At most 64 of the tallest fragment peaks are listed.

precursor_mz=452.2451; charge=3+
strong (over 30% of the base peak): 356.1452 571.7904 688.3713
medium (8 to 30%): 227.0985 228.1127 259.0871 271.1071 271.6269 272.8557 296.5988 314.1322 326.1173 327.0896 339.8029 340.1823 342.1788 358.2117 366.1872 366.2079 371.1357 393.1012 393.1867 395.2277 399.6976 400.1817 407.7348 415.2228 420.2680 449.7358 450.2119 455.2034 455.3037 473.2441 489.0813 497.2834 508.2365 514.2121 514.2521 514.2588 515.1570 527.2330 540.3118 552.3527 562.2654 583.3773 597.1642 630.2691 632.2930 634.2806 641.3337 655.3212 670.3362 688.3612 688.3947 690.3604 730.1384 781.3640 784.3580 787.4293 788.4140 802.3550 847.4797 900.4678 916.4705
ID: VLPEEVSKDNPK (confidence 99%)
Modifications: none; Formula: C59H99N15O21; Precursor error: -0.4 ppm; Matched intensity: 31%; Bond coverage: 6 of 11; Protein match: Clusterin (Clu, Q06890); Position in protein: 417-428
Annotation:
* 358.2117 = y3
* 473.2441 = y4
* 688.3612 = y6
* 787.4293 = y7
* 916.4705 = y8
* 571.7904 = y10^2+
* 228.1127 = y4-18^2+
* 449.7358 = y8-18^2+
* 514.2588 = y9-18^2+
* 356.1452 = int PEE

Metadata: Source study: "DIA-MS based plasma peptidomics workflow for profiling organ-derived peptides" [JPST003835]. The sample derives from Mus musculus. Recorded for this sample: material: plasma; extract: endogenous peptide extract. Proteolytic digestion was not part of the sample preparation. Spectra from timsTOF HT.